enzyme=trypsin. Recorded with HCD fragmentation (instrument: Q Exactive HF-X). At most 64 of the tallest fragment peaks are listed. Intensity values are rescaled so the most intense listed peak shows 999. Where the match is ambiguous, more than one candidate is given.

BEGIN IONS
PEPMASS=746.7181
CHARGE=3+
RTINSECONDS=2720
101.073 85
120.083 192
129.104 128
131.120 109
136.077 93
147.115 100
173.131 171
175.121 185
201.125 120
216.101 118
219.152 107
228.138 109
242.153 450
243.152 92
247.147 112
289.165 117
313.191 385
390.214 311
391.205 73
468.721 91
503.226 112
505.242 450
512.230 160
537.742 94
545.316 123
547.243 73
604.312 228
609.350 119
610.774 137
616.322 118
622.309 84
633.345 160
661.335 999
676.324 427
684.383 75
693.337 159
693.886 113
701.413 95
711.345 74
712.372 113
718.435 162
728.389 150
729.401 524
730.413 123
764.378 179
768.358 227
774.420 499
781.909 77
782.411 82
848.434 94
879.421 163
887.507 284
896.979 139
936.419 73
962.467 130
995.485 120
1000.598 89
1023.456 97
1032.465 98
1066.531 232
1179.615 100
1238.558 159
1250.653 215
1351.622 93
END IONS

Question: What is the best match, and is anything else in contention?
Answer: HLNEQAADGSSQLLLGVN(deam)GSAR (confidence 98%)

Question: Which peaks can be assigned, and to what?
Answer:
y(1)+	175.121
y(4)+	390.214
y(5)+	505.242
y(6)+	604.312
y(7)+	661.335
y(8)+	774.420
y(9)+	887.507
y(10)+	1000.598
b(5)+	622.309
b(6)+	693.337
b(7)+	764.378
b(9)+	936.419
b(9)++	468.721
b(10)+	1023.456
b(10)++	512.230
b(12)+	1238.558
b(13)++	676.324
b(10)-H2O++	503.226
b(11)-NH3++	547.243
b(12)-H2O++	610.774
internal SQ	216.101
internal LN	228.138
internal QL	242.153
imm Q	101.073

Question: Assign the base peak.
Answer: m/z 661.335 is labelled y(7)+, which refers to the last 7 residues (GVNGSAR), charge 1+.

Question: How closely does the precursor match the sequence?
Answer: The mass error is +12.9 ppm, as the calculated m/z is 746.7085.

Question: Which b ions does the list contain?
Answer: b5, b6, b7, b9, b10, b12 and b13.

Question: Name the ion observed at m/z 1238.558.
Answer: The signal at m/z 1238.558 corresponds to b(12)+, namely the first 12 residues (HLNEQAADGSSQ), charge 1+.